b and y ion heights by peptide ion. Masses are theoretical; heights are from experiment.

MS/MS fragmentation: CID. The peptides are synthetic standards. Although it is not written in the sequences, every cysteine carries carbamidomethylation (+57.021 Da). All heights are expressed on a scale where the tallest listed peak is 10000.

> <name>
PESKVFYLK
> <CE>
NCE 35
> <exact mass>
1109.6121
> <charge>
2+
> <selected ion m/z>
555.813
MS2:
227.103 ... 3201 b2
260.197 ... 800 y2
314.135 ... 700 b3
344.687 ... 200 b6^2+
423.260 ... 1200 y3
426.219 ... 700 b7^2+
442.230 ... 2100 b4
442.766 ... 2100 y7^2+
482.761 ... 800 b8^2+
507.287 ... 1300 y8^2+
541.298 ... 1400 b5
570.329 ... 2000 y4
669.397 ... 2700 y5
688.366 ... 1000 b6
797.492 ... 1000 y6
851.430 ... 1200 b7
884.524 ... 10000 y7
964.514 ... 3301 b8
1013.567 ... 1200 y8

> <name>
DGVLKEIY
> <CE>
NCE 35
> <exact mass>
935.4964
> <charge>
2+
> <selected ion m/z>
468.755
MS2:
173.056 ... 400 b2
182.081 ... 5098 y1
272.124 ... 3899 b3
295.165 ... 400 y2
378.219 ... 300 b7^2+
382.731 ... 800 y6^2+
385.208 ... 1000 b4
411.242 ... 200 y7^2+
424.208 ... 400 y3
513.303 ... 100 b5
552.303 ... 2200 y4
642.346 ... 700 b6
665.387 ... 9399 y5
755.430 ... 10000 b7
764.455 ... 300 y6

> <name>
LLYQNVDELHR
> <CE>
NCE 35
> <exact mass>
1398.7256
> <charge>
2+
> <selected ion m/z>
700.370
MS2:
227.175 ... 357 b2
312.178 ... 893 y2
384.704 ... 179 y6^2+
390.239 ... 357 b3
425.262 ... 3035 y3
441.725 ... 1071 y7^2+
505.754 ... 1250 y8^2+
518.297 ... 714 b4
554.305 ... 3035 y4
587.286 ... 10000 y9^2+
613.314 ... 2142 b10^2+
632.340 ... 714 b5
643.828 ... 3215 y10^2+
669.331 ... 7681 y5
731.409 ... 1250 b6
768.400 ... 1964 y6
846.436 ... 1964 b7
882.443 ... 5000 y7
975.478 ... 1071 b8
1010.501 ... 2142 y8
1088.562 ... 357 b9
1173.565 ... 1786 y9
1225.621 ... 1250 b10

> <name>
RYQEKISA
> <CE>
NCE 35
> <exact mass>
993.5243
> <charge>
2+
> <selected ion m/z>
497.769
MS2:
177.087 ... 1000 y2
290.171 ... 500 y3
320.172 ... 200 b2
353.188 ... 700 b5^2+
409.730 ... 10000 b6^2+
418.266 ... 600 y4
419.719 ... 100 y7^2+
448.230 ... 900 b3
453.246 ... 2300 b7^2+
547.309 ... 100 y5
577.273 ... 2000 b4
705.368 ... 4500 b5
818.452 ... 2200 b6

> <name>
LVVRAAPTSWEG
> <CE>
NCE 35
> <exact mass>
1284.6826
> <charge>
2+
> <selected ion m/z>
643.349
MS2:
205.082 ... 200 y2
213.160 ... 100 b2
391.161 ... 500 y3
468.329 ... 400 b4
478.193 ... 400 y4
487.738 ... 200 y9^2+
537.272 ... 300 y10^2+
539.366 ... 500 b5
541.311 ... 2000 b10^2+
579.241 ... 700 y5
586.807 ... 500 y11^2+
605.833 ... 10000 b11^2+
610.404 ... 7798 b6
676.294 ... 5200 y6
707.456 ... 200 b7
747.331 ... 400 y7
808.504 ... 1000 b8
818.368 ... 200 y8
895.536 ... 1700 b9
974.469 ... 200 y9
1073.537 ... 300 y10
1081.615 ... 2200 b10

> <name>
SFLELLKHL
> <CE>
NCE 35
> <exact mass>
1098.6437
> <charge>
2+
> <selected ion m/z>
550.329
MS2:
235.108 ... 5586 b2
269.161 ... 5737 y2
312.216 ... 294 y5^2+
348.192 ... 2793 b3
376.737 ... 735 y6^2+
397.256 ... 2206 y3
416.252 ... 294 b7^2+
433.279 ... 10000 y7^2+
477.234 ... 3235 b4
484.782 ... 5000 b8^2+
506.813 ... 2059 y8^2+
510.340 ... 3970 y4
590.318 ... 2059 b5
623.424 ... 5000 y5
703.403 ... 2354 b6
752.466 ... 6323 y6
831.497 ... 441 b7
865.551 ... 6030 y7
968.556 ... 147 b8

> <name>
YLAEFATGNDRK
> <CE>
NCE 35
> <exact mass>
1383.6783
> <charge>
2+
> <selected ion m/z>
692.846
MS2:
277.155 ... 3000 b2
303.214 ... 5098 y2
348.192 ... 2600 b3
418.241 ... 600 y3
454.733 ... 1000 y8^2+
477.234 ... 1400 b4
519.254 ... 1700 y9^2+
532.284 ... 1400 y4
554.773 ... 10000 y10^2+
589.305 ... 5498 y5
611.315 ... 2500 y11^2+
619.794 ... 200 b11^2+
624.303 ... 1100 b5
761.390 ... 9302 y7
796.388 ... 500 b7
853.409 ... 300 b8
908.458 ... 9302 y8
967.452 ... 200 b9
1037.501 ... 3000 y9
1082.479 ... 2300 b10
1108.538 ... 5098 y10
1221.622 ... 100 y11
1238.580 ... 700 b11

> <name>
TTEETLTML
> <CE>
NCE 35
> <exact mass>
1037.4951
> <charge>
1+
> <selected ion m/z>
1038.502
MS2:
461.188 ... 408 b4
562.235 ... 612 b5
578.322 ... 408 y5
675.320 ... 3469 b6
707.364 ... 408 y6
776.367 ... 4897 b7
836.407 ... 204 y7
907.408 ... 10000 b8

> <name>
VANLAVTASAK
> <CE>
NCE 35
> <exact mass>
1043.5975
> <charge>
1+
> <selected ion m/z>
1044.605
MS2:
305.182 ... 600 y3
376.219 ... 1600 y4
398.240 ... 1100 b4
469.277 ... 3201 b5
477.267 ... 10000 y5
568.345 ... 2200 b6
576.335 ... 5698 y6
647.372 ... 3799 y7
669.393 ... 1801 b7
740.430 ... 4199 b8
760.456 ... 1899 y8
827.462 ... 2900 b9
874.499 ... 3401 y9
898.499 ... 2100 b10
945.536 ... 800 y10

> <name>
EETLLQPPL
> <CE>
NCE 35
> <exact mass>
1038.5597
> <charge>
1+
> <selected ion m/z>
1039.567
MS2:
326.207 ... 3201 y3
454.266 ... 900 y4
473.224 ... 400 b4
567.350 ... 400 y5
586.308 ... 1899 b5
680.434 ... 200 y6
714.367 ... 10000 b6
811.420 ... 500 b7
908.472 ... 200 b8